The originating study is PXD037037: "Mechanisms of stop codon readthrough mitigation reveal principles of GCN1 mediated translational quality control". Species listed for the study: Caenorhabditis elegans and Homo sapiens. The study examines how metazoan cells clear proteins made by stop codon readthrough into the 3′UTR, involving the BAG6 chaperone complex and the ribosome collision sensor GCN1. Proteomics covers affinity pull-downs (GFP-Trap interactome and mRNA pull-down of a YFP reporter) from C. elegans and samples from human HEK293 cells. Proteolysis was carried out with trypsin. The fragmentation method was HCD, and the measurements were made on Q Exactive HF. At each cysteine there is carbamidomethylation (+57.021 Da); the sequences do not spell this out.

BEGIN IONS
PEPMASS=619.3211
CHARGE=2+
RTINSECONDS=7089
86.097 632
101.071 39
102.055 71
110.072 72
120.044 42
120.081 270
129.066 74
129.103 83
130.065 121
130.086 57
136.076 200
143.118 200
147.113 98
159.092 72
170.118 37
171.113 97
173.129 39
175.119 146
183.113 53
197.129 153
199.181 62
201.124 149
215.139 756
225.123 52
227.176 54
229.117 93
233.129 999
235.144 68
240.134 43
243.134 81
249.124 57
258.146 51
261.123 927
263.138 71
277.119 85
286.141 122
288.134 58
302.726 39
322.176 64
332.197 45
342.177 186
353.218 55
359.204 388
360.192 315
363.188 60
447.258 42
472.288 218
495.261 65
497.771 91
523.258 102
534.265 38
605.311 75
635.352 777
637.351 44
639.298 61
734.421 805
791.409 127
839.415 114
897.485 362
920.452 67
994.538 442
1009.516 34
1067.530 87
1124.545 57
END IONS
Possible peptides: {"AVFESVAEVMR": 0.90}
Modified residues: none | Chemical formula: C54H88N14O17S | Precursor error: +8.4 ppm | Explained intensity: 10% | Protein match: Probable adenylate kinase isoenzyme ZK673.2 (ZK673.2, Q09629) | Position in protein: 199-209 | Protein's organism: Caenorhabditis elegans | Order taken from the database: A1-V2, S5-V6, A7-M10
Ion assignments: 102.055 Imm-E; 120.081 Imm-F; 143.118 a2; 171.113 b2; 175.119 y1; 605.311 y5; 791.409 y7; 920.452 y8; 1067.530 y9